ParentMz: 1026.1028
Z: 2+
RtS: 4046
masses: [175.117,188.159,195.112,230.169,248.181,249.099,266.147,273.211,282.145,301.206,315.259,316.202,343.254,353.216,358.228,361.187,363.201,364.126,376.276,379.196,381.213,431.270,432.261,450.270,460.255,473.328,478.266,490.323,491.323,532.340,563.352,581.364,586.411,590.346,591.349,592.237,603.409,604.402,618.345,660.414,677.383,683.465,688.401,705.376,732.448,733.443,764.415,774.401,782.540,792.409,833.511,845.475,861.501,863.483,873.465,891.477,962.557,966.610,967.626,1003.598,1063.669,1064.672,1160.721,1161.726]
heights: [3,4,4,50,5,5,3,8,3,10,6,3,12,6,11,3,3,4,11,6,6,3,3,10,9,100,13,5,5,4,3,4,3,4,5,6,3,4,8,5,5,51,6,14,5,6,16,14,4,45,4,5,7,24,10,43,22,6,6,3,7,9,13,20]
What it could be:
1. [TMT6plex]-AGPYSSVPPPSVPLPK[TMT6plex] (confidence 0.99)
Modifications: a TMT 6/10/11-plex tag on the N-terminus and a TMT 6/10/11-plex tag on K16
Precursor error: +2.0 ppm
Backbone bonds with an ion: 13 of 15
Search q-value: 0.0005
From protein: Nucleolar and coiled-body phosphoprotein 1 (Nolc1, E9Q5C9)
Residues: 295-310
Organism: Mus musculus
Measured neutral mass: 2050.191 Da
Order not fixed by the main ion series: P3-Y4, P10-S11
Peak annotations: 376.276 -> y1 | 473.328 -> y2 | 586.411 -> y3 | 683.465 -> y4 | 782.540 -> y5 | 966.610 -> y7 | 1063.669 -> y8 | 532.340 -> y8²⁺ | 1160.721 -> y9 | 301.206 -> b1 | 358.228 -> b2 | 618.345 -> b4 | 705.376 -> b5 | 792.409 -> b6 | 891.477 -> b7 | 774.401 -> b6-H2O | 873.465 -> b7-H2O | 273.211 -> a1 | 590.346 -> a4 | 677.383 -> a5 | 764.415 -> a6 | 863.483 -> a7 | 195.112 -> internal PP | 282.145 -> internal PPS | 379.196 -> internal PPPS | 381.213 -> internal SVPP | 478.266 -> internal PPPSV | 591.349 -> internal PPSVPL | 230.169 -> cleaved tag | 1064.672 -> y8 iso1

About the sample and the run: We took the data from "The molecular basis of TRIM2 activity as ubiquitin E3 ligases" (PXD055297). The study covers Homo sapiens and Mus musculus. Experimental condition: method: TMT isobaric labelling, high pH reversed-phase fractionation, nanoLC-MS/MS DDA; fraction: fraction 3. Peptides were produced with trypsin as the protease. How were the ions fragmented? By HCD.